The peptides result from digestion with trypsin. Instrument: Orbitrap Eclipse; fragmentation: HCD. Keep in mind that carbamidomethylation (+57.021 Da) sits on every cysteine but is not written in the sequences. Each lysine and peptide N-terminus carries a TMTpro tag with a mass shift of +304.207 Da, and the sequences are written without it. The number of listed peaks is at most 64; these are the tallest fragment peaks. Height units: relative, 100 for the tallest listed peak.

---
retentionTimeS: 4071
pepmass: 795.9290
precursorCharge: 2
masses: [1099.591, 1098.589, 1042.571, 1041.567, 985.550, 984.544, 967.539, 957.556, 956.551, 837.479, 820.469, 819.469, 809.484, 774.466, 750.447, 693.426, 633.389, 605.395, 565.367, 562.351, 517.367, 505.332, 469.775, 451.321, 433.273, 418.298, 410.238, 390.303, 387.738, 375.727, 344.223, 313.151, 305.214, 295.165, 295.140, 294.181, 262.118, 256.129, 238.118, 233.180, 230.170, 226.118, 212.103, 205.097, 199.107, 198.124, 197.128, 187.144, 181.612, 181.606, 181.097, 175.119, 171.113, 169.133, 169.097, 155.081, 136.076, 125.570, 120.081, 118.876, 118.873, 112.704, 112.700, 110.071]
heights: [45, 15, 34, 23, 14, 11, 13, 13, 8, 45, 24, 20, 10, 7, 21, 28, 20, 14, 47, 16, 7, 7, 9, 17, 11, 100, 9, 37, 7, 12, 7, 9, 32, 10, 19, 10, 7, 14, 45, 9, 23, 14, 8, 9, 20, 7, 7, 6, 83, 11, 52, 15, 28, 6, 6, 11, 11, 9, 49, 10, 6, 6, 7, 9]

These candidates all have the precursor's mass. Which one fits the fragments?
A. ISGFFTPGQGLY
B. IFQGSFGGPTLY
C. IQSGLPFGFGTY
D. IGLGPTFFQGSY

Best fit: B

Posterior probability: 0.99
Peak identities: 120.081 -> Imm-F, 136.076 -> Imm-Y, 212.103 -> GGP internal, 238.118 -> GPT-H2O internal, 256.129 -> GPT internal, 262.118 -> FGG internal, 295.165 -> y2+, 305.214 -> whole tag, 313.151 -> GGPT internal, 390.303 -> a1+, 418.298 -> b1+, 565.367 -> b2+, 693.426 -> b3+, 750.447 -> b4+, 809.484 -> a5+, 819.469 -> b5-H2O+, 837.479 -> b5+, 956.551 -> a6+, 984.544 -> b6+, 1041.567 -> b7+, 1098.589 -> b8+